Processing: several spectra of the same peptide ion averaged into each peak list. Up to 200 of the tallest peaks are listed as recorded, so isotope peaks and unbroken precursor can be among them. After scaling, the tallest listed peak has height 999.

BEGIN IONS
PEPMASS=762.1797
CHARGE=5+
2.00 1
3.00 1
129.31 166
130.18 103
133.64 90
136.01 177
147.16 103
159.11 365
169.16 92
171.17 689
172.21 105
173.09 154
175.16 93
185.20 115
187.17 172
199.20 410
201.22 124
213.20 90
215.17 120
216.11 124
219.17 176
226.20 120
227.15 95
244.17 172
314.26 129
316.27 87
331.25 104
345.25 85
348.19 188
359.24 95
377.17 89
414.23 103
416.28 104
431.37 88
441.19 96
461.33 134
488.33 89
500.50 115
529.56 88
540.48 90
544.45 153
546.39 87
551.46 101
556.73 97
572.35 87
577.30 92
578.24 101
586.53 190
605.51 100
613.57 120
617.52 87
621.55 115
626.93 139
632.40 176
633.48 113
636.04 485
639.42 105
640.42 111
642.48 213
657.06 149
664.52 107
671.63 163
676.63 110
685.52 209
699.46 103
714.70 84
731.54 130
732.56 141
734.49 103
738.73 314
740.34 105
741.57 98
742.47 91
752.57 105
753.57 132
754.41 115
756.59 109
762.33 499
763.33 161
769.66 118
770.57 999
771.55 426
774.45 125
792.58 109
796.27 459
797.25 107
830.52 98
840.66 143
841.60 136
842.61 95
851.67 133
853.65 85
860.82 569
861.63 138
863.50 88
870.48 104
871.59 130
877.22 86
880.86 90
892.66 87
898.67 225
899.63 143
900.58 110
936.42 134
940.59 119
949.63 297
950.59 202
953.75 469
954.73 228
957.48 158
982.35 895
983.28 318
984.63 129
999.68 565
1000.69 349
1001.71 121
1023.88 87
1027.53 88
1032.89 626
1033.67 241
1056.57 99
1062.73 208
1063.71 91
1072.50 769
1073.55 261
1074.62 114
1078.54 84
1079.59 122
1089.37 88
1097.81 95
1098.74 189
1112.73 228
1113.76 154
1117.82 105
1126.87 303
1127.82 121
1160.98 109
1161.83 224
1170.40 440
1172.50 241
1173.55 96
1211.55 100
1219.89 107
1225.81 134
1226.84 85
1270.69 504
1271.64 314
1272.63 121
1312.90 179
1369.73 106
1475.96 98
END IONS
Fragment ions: 136.01 [Imm-Y] | 147.16 [y1] | 159.11 [Imm-W] | 171.17 [a2] | 199.20 [b2] | 314.26 [b3] | 416.28 [y3] | 544.45 [y4] | 636.04 [b13++] | 639.42 [b6] | 685.52 [b14++] | 738.73 [y12++] | 752.57 [y6-H2O] | 770.57 [y6] | 771.55 [y6 isotope] | 796.27 [y13++] | 860.82 [y14++] | 898.67 [y7] | 899.63 [y7 isotope] | 940.59 [b9] | 953.75 [y15++] | 982.35 [y16++] | 999.68 [y8] | 1000.69 [y8 isotope] | 1027.53 [b10] | 1032.89 [y17++] | 1112.73 [y9] | 1113.76 [y9 isotope] | 1126.87 [y19++] | 1170.40 [y20++] | 1219.89 [y21++] | 1225.81 [y10] | 1226.84 [y10 isotope] | 1270.69 [b13] | 1271.64 [b13 isotope] | 1312.90 [y11] | 1369.73 [b14] | 1475.96 [y12]
Possible identities:
* VVDSTHPGFSAGDVVSGMTGWEDYSLITKPEQLRK | near certain
Matched intensity: 44%
Backbone bonds with an ion: 24 of 34

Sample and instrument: Sample source (organism): Zea mays. Ions fragmented via HCD. Fragment masses are of low resolution, good to about 0.5 m/z.